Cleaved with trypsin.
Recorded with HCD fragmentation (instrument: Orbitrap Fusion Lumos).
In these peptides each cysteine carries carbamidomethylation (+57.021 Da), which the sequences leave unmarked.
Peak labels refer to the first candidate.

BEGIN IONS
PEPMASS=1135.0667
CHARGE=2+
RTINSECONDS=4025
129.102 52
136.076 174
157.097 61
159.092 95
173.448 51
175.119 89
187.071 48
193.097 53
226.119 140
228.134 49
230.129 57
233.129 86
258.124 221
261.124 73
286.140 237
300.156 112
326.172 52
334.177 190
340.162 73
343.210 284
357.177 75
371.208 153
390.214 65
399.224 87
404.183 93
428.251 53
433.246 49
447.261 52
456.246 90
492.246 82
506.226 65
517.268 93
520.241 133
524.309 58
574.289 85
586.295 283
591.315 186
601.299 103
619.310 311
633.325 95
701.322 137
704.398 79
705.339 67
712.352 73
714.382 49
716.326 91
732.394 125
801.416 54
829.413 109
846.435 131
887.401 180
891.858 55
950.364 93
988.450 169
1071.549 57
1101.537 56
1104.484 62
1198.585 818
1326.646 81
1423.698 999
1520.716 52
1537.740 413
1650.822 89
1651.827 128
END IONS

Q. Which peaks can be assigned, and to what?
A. y12 = 1423.698; y10 = 1198.585; y13 = 1537.740; b6 = 619.310; y3 = 343.210; y5 = 586.295; b3 = 286.140; internal-LGY = 334.177; a6 = 591.315; y7 = 887.401; imm. Y = 136.076; y8 = 988.450; internal-PQ = 226.119; y6 = 701.322; b8 = 846.435; y14 isotope = 1651.827; b7 = 732.394; internal-GEL = 300.156; b8-NH3 = 829.413; b6-H2O = 601.299; imm. W = 159.092; b5 = 456.246; y1 = 175.119; y14 = 1650.822; b4 = 399.224; y11 = 1326.646; a7 = 704.398; internal-GELG = 357.177; internal-NPQ = 340.162; y12 2+ = 712.352; b2 = 157.097; b10 = 1071.549; y9 = 1101.537; a5 = 428.251; a2 = 129.102; y13-NH3 = 1520.716; internal-LGYI = 447.261; b7-H2O = 714.382; internal-IN = 228.134; internal-GE = 187.071

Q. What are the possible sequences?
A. VGELGYINPQPLTWDNEPAR (0.99)

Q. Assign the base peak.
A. m/z 1423.698 = y12; the last 12 residues (PQPLTWDNEPAR), charge 1+.

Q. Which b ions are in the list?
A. b2, b3, b4, b5, b6, b7, b8 and b10.

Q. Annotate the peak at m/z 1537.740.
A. The ion y13 accounts for m/z 1537.740: the last 13 residues (NPQPLTWDNEPAR), charge 1+.

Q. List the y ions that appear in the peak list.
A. y1, y3, y5, y6, y7, y8, y9, y10, y11, y12, y13 and y14.